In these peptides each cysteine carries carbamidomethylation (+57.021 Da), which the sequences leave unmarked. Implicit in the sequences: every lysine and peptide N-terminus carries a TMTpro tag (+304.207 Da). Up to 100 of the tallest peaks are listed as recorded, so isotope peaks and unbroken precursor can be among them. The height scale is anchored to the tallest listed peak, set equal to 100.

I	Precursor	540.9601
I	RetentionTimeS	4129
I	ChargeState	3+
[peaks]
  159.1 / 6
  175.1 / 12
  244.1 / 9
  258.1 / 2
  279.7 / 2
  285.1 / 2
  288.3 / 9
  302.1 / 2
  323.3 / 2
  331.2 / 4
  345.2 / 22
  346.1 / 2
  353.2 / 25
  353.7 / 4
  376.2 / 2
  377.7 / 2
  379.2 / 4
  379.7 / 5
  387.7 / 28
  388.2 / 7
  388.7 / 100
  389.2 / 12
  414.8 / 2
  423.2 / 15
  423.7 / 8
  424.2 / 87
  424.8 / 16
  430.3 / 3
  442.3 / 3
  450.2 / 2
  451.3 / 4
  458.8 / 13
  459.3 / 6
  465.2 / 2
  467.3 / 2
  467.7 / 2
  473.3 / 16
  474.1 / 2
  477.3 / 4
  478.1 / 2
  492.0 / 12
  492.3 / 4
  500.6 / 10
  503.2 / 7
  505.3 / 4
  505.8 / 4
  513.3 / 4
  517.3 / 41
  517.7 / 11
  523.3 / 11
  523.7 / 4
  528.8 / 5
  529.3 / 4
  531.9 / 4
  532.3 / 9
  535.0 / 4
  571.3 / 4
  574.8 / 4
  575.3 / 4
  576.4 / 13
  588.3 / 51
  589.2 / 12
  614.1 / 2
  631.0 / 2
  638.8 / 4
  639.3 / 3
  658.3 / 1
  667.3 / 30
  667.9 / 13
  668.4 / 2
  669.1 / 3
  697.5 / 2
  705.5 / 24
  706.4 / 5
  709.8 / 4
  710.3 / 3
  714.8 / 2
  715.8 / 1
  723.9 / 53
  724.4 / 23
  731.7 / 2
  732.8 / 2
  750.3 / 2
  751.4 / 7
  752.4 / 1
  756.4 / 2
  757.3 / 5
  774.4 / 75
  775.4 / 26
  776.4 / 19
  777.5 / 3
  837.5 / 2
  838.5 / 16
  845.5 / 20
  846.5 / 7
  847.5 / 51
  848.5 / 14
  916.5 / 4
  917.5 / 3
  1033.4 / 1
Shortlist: {"ATVEAAWDQGIR": 0.99}
Molecular formula: C65[13C]7H114N18[15N]2O22
Monoisotopic mass: 1619.8592 Da
Error: -0.5 ppm
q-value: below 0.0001
Observed mass: 1619.858 Da
Stretches of unproven order: A1-T2
Fragment assignments: imm. W = 159.1 | y(1)+ = 175.1 | y(2)+ = 288.3 | y(3)+ = 345.2 | b(4)++ = 353.2 | y(6)++ = 387.7 | b(5)++ = 388.7 | y(7)++ = 423.2 | b(6)++ = 424.2 | y(8)++ = 458.8 | y(4)+ = 473.3 | b(2)+ = 477.3 | b(7)++ = 517.3 | y(9)++ = 523.3 | y(5)-NH3+ = 571.3 | b(8)++ = 574.8 | b(3)+ = 576.4 | y(5)+ = 588.3 | y(5)+ isotope = 589.2 | b(10)++ = 667.3 | b(4)+ = 705.5 | b(4)+ isotope = 706.4 | b(11)++ = 723.9 | y(6)+ = 774.4 | y(6)+ isotope = 775.4 | y(7)+ = 845.5 | y(7)+ isotope = 846.5 | b(6)+ = 847.5 | b(6)+ isotope = 848.5 | y(8)+ = 916.5 | y(8)+ isotope = 917.5

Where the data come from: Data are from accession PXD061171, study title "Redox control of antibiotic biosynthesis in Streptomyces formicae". Sample species: Streptomyces formicae. Experimental condition: material: whole-cell biomass; medium: SFM agar; time: 5 days growth. Proteins were proteolysed with trypsin. Instrument: Orbitrap Eclipse; fragmentation: CID. Fragment masses are of low resolution, good to about 0.5 m/z.